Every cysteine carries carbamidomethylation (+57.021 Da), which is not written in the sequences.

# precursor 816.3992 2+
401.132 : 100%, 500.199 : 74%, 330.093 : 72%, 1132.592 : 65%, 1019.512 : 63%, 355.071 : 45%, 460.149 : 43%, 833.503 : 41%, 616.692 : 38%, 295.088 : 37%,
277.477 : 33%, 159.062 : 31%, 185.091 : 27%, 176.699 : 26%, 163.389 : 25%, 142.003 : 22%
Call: (+27.99)-DEGAVISQISDISNR (prob. 40%) or something else (prob. 60%)
Observed mass: 1630.784 Da
Annotated peaks:
- 330.093: b_3
- 401.132: b_4
- 500.199: b_5
- 1019.512: y_9
- 1132.592: y_10

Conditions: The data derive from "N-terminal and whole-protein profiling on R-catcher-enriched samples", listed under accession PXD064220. Species sampled: Homo sapiens. Recorded for this sample: material: cell line lysate, R-catcher-enriched proteins; treatment: R-catcher pull-down (N-terminal arginylation binder); extract: whole-protein tryptic digest, high-pH RPLC fractionated; fraction: high-pH fraction 09. The digesting enzyme was trypsin. Run on Q Exactive, fragmented with HCD.